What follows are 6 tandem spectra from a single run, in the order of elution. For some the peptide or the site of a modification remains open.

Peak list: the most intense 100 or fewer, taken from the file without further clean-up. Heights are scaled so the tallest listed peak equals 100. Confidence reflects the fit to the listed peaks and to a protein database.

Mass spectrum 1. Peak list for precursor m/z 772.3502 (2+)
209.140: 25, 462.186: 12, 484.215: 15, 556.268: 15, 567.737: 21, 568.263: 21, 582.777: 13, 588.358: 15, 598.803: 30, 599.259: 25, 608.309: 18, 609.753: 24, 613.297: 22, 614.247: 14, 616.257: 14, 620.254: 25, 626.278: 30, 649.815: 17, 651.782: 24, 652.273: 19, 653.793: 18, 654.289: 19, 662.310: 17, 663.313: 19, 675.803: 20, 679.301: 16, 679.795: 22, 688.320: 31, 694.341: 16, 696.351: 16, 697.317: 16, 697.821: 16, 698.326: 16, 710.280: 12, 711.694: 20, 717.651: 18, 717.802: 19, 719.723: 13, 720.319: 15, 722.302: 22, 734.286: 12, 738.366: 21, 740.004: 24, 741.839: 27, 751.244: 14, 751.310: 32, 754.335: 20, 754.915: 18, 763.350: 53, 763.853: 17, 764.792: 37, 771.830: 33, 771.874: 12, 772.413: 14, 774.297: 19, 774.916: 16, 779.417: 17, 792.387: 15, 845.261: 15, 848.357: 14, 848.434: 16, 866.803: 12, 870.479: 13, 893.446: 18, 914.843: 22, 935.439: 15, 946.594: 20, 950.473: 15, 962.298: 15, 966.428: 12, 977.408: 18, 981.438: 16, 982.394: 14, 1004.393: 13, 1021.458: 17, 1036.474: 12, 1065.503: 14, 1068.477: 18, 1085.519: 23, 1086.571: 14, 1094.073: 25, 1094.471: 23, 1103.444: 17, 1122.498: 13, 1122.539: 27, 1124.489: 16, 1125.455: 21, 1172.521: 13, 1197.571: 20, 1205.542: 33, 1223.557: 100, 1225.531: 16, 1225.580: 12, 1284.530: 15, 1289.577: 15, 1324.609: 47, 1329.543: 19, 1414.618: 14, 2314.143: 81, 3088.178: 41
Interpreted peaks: 1103.44 -> y11, 616.26 -> y12^2+ +Q, 651.78 -> y13^2+ +A, 556.27 -> b6, 792.39 -> b8 +HV, 893.45 -> b9 +T, 950.47 -> b10 +G, 1065.50 -> b11 +D, 1122.50 -> b12 +G, 1223.56 -> b13 +T, 1324.61 -> b14 +T, 462.19 -> y5-NH3, 734.29 -> y8-H2O, 1284.53 -> y13-H2O, 1205.54 -> b13-H2O, 653.79 -> b14-H2O^2+, 654.29 -> b14-NH3^2+, 697.32 -> b15-H2O^2+, 697.82 -> b15-NH3^2+, 763.35 -> parent-H2O^2+, 698.33 -> b15-NH3^2+ isotope, 763.85 -> parent-H2O^2+ isotope
Assignment: VAAAQDHVTGDGTTSN (confident, 99%)
Modified residues: none
Explained intensity: 25%
Bond coverage: 11 of 15
Observed mass: 1542.686 Da
Specificity: one end was not made by the enzyme

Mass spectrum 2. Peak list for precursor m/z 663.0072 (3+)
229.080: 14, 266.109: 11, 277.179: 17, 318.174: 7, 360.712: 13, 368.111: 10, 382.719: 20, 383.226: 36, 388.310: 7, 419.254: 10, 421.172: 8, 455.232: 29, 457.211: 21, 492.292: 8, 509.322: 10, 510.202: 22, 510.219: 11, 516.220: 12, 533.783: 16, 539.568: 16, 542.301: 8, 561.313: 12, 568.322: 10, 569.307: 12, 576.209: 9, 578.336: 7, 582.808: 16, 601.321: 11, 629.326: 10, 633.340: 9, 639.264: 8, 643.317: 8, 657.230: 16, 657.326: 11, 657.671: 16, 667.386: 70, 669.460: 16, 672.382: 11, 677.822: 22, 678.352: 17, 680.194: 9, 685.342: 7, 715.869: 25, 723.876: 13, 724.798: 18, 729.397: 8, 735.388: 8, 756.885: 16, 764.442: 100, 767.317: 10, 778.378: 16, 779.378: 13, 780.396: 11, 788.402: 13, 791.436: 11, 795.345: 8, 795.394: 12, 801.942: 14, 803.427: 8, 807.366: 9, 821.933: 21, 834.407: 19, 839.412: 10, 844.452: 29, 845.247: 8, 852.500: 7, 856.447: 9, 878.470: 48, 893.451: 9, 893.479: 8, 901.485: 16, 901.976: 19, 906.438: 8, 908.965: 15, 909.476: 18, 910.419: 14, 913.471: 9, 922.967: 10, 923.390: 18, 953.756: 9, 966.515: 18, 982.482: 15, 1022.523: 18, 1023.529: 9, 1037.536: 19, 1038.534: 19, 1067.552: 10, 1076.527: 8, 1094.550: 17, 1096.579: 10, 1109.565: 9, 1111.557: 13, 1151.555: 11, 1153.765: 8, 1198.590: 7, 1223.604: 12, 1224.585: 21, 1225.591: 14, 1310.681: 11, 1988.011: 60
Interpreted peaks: 455.23 -> y3 +H(cam)NK, 568.32 -> y4 +L, 667.39 -> y5 +V, 764.44 -> y6 +P, 382.72 -> y6^2+, 893.48 -> y7 +E, 1022.52 -> y8 +E, 1109.57 -> y9 +S, 723.88 -> y12^2+ +HIS, 844.45 -> y14^2+ +IQ, 678.35 -> b6, 791.44 -> b7 +I, 878.47 -> b8 +S, 1094.55 -> b10 +SE, 1223.60 -> b11 +E, 1076.53 -> b10-H2O, 657.33 -> parent-NH3^3+, 492.29 -> internal LIQH, 1023.53 -> y8 isotope
Assignment: GELIQHISSEEPVLH(cam)NK (possible, 55%); alternatively GELIQHISSEEPVLHNK(cam) (unlikely, 15%)
Too few site-determining ions to place the modification firmly.
Observed mass: 1986.000 Da

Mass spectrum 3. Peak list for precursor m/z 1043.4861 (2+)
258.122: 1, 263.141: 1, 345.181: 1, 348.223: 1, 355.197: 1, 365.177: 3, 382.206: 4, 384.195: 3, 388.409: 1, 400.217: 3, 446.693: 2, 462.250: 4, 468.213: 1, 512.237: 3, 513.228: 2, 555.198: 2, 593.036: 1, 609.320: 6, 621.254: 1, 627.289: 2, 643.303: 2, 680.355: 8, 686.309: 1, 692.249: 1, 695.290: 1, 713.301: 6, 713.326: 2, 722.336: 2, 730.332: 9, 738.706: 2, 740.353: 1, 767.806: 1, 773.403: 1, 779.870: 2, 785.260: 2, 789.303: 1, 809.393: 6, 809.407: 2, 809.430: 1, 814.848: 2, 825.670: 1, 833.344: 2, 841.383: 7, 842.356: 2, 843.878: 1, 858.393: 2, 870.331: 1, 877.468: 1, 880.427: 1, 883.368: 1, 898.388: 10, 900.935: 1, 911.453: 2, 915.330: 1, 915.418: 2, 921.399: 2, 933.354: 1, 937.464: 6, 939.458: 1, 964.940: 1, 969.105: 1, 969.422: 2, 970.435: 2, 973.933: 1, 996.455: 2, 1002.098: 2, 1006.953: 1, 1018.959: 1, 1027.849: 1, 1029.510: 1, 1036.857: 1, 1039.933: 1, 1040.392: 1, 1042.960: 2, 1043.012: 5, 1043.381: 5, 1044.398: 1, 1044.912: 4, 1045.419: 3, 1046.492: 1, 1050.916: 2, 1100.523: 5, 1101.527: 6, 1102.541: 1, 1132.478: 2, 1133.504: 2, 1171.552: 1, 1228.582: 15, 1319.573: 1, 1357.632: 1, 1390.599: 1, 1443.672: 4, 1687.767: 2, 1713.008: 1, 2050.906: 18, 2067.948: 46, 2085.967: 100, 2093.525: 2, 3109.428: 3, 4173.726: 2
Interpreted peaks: 462.25 -> y4, 609.32 -> y5 +F, 680.36 -> y6 +A, 809.41 -> y7 +E, 937.46 -> y8 +Q, 1100.52 -> y9 +Y, 1171.55 -> y10 +A, 1228.58 -> y11 +G, 1443.67 -> y13 +SQ, 722.34 -> y13^2+, 843.88 -> y15^2+ +EN, 400.22 -> b3 +(cam)-QTI, 643.30 -> b5 +EN, 730.33 -> b6 +S, 858.39 -> b7 +Q, 915.42 -> b8 +G, 713.33 -> y13-H2O^2+, 382.21 -> b3-H2O, 512.24 -> b4-NH3, 713.30 -> b6-NH3, 898.39 -> b8-NH3, 969.42 -> b9-NH3, 1132.48 -> b10-NH3, 2085.97 -> parent, 1101.53 -> y9 isotope
Assignment: (cam)-QTIENSQGAYQEAFDISK (likely, 75%)
Observed mass: 2084.958 Da

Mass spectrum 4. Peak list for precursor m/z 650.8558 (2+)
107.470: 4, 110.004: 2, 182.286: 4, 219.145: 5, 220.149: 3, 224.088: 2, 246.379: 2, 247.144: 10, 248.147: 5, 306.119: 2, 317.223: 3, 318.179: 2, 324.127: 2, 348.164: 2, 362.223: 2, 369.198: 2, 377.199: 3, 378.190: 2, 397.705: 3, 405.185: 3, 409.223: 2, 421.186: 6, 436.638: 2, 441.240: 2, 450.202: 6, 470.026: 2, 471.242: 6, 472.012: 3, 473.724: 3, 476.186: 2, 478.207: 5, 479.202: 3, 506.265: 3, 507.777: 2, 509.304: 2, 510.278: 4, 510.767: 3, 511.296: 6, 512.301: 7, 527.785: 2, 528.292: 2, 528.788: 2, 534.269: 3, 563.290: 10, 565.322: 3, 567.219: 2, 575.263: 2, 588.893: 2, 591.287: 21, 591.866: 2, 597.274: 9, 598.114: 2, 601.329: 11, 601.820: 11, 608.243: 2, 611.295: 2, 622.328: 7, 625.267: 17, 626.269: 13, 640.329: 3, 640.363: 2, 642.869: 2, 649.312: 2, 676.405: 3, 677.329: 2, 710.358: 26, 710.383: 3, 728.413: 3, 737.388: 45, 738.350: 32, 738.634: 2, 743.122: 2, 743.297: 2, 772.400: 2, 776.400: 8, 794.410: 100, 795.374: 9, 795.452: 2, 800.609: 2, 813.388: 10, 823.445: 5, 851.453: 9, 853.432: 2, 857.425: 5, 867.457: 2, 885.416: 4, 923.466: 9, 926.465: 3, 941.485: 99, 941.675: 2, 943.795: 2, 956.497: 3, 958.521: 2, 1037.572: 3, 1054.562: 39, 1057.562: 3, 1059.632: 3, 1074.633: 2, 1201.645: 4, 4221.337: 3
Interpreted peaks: 317.22 -> y3 +IGK, 511.30 -> y4 +H(cam), 640.33 -> y5 +E, 737.39 -> y6 +P, 369.20 -> y6^2+, 794.41 -> y7 +G, 397.71 -> y7^2+, 941.49 -> y8 +F, 471.24 -> y8^2+, 1054.56 -> y9 +I, 527.79 -> y9^2+, 1201.65 -> y10 +F, 601.33 -> y10^2+, 247.14 -> b2 +VF, 622.33 -> y5-H2O, 776.40 -> y7-H2O, 923.47 -> y8-H2O, 772.40 -> b7-H2O, 219.15 -> a2, 306.12 -> internal EH(cam)-H2O, 318.18 -> internal IFG, 324.13 -> internal EH(cam), 591.29 -> internal PEH(cam)IG, 528.29 -> y9^2+ isotope
Assignment: VFIFGPEH(cam)IGK (likely, 75%)
Observed mass: 1299.697 Da

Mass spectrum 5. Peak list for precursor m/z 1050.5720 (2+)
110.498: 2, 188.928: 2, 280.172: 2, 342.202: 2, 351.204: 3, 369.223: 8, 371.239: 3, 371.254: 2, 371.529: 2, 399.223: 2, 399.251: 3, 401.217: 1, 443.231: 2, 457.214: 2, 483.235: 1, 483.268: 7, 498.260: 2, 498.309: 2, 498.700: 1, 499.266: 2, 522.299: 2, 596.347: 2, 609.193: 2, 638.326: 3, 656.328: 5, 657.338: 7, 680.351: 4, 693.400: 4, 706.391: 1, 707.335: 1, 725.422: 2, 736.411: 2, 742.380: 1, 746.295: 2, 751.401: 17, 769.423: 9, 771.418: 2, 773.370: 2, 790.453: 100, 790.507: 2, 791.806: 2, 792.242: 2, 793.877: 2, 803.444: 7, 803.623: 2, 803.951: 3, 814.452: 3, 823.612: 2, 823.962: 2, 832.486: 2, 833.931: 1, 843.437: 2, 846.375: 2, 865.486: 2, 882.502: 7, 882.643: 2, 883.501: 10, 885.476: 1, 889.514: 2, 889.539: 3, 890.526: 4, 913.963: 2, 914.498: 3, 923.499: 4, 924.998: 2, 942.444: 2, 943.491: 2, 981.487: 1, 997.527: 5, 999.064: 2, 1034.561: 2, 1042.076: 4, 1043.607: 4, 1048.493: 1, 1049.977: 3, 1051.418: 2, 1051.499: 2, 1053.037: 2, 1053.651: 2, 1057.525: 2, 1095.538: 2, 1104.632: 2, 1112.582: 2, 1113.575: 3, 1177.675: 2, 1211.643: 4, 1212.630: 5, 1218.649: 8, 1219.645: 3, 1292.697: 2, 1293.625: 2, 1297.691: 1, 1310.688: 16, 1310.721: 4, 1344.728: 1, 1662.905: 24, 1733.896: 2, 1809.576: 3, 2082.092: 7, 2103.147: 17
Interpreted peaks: 369.22 -> y3 +PPR, 483.27 -> y4 +N, 596.35 -> y5 +I, 693.40 -> y6 +P, 790.45 -> y7 +P, 889.51 -> y8 +V, 1218.65 -> y11 +DDV, 498.26 -> b4, 656.33 -> b6 +GT, 769.42 -> b7 +L, 882.50 -> b8 +L, 997.53 -> b9 +D, 1211.64 -> b11 +DV, 1310.69 -> b12 +V, 914.50 -> y17-NH3^2+, 638.33 -> b6-H2O, 751.40 -> b7-H2O, 865.49 -> b8-NH3, 1095.54 -> b10-NH3, 1292.70 -> b12-H2O, 1042.08 -> parent-NH3^2+, 342.20 -> internal LLD, 1219.65 -> y11 isotope
Assignment: (cam)-VVNQGTLLDDVVPPINPPR (likely, 70%)
Observed mass: 2099.129 Da

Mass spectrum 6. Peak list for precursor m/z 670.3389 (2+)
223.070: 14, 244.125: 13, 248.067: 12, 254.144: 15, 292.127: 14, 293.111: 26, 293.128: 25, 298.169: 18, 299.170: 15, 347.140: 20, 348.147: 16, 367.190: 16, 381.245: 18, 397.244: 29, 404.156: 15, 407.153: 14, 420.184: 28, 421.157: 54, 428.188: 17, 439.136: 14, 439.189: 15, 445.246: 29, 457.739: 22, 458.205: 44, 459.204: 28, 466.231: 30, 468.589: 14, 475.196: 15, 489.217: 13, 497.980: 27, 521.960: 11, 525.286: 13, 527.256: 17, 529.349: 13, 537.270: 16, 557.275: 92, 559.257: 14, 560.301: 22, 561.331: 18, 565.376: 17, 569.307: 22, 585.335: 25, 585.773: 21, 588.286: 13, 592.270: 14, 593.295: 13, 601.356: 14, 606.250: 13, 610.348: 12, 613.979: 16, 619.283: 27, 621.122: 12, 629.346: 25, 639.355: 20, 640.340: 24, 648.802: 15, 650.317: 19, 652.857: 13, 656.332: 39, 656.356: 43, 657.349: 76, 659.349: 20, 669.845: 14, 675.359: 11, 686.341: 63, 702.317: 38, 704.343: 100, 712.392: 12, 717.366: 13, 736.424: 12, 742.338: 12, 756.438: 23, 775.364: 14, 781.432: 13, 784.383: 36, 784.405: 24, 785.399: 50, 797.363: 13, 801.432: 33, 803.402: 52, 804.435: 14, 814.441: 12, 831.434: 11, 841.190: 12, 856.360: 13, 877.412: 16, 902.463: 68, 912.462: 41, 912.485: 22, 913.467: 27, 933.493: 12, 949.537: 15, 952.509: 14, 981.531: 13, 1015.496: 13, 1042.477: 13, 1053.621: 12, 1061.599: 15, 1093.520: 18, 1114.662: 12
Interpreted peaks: 537.27 -> y4, 1093.52 -> y9, 704.34 -> b6, 803.40 -> b7 +V, 902.46 -> b8 +V, 292.13 -> y2-H2O, 293.11 -> y2-NH3, 420.18 -> y3-H2O, 686.34 -> b6-H2O, 785.40 -> b7-H2O
Assignment: VFPLSC(cam)VVQQY (possible, 50%)
Observed mass: 1338.663 Da

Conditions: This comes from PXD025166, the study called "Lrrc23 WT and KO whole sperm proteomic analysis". Sample organism: Mus musculus. Sample conditions: material: sperm; genotype: wild type; extract: urea lysate, trypsin digest. Proteins were cut into peptides with trypsin. Data acquired on timsTOF Pro.